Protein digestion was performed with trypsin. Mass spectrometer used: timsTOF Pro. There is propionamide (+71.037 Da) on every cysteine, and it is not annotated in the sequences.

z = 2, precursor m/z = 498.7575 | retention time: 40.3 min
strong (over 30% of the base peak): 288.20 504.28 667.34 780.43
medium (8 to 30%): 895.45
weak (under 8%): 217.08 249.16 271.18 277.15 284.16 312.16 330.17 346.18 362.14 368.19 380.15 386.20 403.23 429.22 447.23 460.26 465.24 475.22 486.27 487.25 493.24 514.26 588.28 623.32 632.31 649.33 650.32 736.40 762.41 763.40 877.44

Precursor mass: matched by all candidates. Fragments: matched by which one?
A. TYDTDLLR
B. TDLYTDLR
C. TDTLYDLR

B: TDLYTDLR. Matched b and y fragment ions: 3 for A, 9 for B and 5 for C.

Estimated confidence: confident, 99%
Fragment assignments: {"b2": 217.08, "int LY-CO": 249.16, "y2-NH3": 271.18, "int LY": 277.15, "y2": 288.20, "b3-H2O": 312.16, "b3": 330.17, "int YTD-H2O": 362.14, "int YTD": 380.15, "y3-NH3": 386.20, "y3": 403.23, "a4": 465.24, "b4-H2O": 475.22, "y4-H2O": 486.27, "y4-NH3": 487.25, "b4": 493.24, "y4": 504.28, "y5-H2O": 649.33, "y5-NH3": 650.32, "y5": 667.34, "y6-H2O": 762.41, "y6-NH3": 763.40, "y6": 780.43, "y7-H2O": 877.44, "y7": 895.45}